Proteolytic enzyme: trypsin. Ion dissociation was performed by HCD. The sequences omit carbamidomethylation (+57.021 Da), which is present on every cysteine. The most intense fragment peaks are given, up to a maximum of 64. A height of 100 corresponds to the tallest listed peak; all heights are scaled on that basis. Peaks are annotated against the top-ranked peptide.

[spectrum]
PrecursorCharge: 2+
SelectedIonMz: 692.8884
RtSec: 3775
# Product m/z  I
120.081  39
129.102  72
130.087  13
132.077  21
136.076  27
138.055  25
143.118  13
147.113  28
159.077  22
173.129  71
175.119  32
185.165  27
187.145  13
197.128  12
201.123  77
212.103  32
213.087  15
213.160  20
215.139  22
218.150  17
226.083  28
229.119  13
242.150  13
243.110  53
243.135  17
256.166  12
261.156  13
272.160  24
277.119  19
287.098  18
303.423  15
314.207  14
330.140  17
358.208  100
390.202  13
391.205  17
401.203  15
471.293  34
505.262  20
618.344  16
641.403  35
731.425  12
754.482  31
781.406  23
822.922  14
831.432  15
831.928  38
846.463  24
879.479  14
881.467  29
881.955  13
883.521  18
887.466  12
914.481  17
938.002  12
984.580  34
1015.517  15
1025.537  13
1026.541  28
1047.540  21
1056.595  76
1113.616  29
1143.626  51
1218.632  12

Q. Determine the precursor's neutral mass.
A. 1383.762 Da = 2 × (m/z − 1.00728).

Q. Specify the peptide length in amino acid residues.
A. It contains 13 residues.

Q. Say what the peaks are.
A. 147.113: y1, 261.156: y2, 358.208: y3, 471.293: y4, 641.403: y6, 754.482: y7, 883.521: y8, 984.580: y9, 1113.616: y10, 159.077: b2, 272.160: b3, 401.203: b4, 914.481: b9, 129.102: y1-H2O, 130.087: y1-NH3

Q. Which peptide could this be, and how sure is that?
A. {"TGLETEIGILPNK": "99%"}
Probable second peptide in the scan: NQSPIDLITGEAK (2+), giving 218.150: y2, 243.110: b2, 330.140: b3, 505.262: y5, 618.344: y6, 731.425: y7, 881.467: b8, 1056.595: y10, 1143.626: y11